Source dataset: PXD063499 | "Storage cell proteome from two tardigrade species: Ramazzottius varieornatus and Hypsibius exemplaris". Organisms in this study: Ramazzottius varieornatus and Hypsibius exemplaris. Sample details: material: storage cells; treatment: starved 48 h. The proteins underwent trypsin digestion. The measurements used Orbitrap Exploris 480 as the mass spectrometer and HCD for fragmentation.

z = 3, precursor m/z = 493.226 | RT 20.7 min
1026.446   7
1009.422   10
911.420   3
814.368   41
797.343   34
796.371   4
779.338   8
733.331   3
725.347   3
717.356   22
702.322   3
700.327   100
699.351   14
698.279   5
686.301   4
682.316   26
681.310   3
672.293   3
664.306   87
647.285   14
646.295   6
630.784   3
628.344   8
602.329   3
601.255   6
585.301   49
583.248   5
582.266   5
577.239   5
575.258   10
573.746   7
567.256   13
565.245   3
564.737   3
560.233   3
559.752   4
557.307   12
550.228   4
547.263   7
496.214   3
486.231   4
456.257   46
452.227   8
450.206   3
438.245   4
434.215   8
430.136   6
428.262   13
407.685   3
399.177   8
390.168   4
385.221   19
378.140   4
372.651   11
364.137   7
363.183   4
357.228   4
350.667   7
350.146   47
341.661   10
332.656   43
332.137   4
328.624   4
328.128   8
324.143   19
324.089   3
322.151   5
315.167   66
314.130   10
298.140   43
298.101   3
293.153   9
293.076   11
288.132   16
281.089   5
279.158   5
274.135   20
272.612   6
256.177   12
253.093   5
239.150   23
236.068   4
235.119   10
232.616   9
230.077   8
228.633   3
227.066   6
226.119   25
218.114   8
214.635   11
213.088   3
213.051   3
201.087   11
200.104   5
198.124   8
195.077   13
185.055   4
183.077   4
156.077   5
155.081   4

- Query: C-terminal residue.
  A (alanine).

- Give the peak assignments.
  y2 +QA	218.114
y3 +P	315.167
y4 +H	452.227
y5 +D	567.256
y6 +P	664.306
y6^2	332.656
b2 +VR	256.177
b3 +E	385.221
b4 +A	456.257
b4^2	228.633
b5 +E	585.301
b5^2	293.153
b6 +D	700.327
b6^2	350.667
b7 +N	814.368
b7^2	407.685
b8 +P	911.420
b9 +D	1026.446
b10^2 +H	582.266
b11^2 +P	630.784
y2-H2O	200.104
y2-NH3	201.087
y3-NH3	298.140
y4-H2O	434.215
y5-NH3	550.228
y6-H2O	646.295
y6-NH3	647.285
y6-NH3^2	324.143
b2-NH3	239.150
b4-H2O	438.245
b6-H2O	682.316
b6-H2O^2	341.661
b7-NH3	797.343
b7-NH3^2	399.177
b9-NH3	1009.422
b10-NH3^2	573.746
b12-NH3^2	686.301
a3	357.228
a4	428.262
a5	557.307
int PQ-CO	198.124
int PD	213.088
int PQ	226.119
int DN	230.077
int HP	235.119
int DH	253.093
int PDH	350.146
int REAE	486.231
int PDHPQ	575.258

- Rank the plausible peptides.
  VREAEDNPDHPQA
Conf.: secure

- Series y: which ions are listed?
  y2, y3, y4, y5 and y6.